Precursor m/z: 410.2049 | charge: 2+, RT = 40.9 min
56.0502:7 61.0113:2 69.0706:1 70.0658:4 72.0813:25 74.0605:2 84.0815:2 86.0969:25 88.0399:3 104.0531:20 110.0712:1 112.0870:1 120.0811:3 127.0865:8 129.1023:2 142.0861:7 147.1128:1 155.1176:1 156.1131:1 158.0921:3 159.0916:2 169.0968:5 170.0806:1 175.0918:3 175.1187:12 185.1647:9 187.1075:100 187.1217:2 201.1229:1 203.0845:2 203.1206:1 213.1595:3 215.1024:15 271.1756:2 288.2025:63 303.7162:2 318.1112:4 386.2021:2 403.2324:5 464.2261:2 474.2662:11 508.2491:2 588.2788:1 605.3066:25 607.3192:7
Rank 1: DVMADLR
ID confidence: near certain
Runners-up: none found
Formula: C33H58N10O12S; Monoisotopic mass: 818.3956 Da; Error: -0.5 ppm; Explained intensity: 80%; Cleavages seen: 5 of 6; From protein: Large ribosomal subunit protein bL9 (rplI, A0A3F3H158); Location: 138-144; Neutral mass: 818.395 Da
Peak assignments: a(2) 187.1075, y(2) 288.2025, L/I immonium 86.0969, V immonium 72.0813, y(5) 605.3066, M immonium 104.0531, b(2) 215.1024, y(1) 175.1187, y(4) 474.2662, y(3) 403.2324, internal MAD 318.1112, a(1) 88.0399, y(1)-17 158.0921, y(2)-17 271.1756, y(3)-17 386.2021, internal MA 203.0845, R-17 immonium 112.0870, y(5)-17 588.2788

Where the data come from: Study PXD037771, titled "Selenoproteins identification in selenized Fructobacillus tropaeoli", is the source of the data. The biological material was derived from Fructobacillus tropaeoli. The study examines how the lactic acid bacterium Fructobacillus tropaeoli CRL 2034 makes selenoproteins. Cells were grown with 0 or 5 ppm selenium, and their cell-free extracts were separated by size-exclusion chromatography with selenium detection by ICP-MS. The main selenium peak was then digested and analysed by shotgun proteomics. Sample conditions: strain: CRL 2034; material: cell-free extract; medium: MRSf; time: 24 h growth; extract: size-exclusion chromatography selenium peak fraction, trypsin digest. Digestion enzyme: trypsin. The fragmentation method was HCD, and the measurements were made on Q Exactive HF.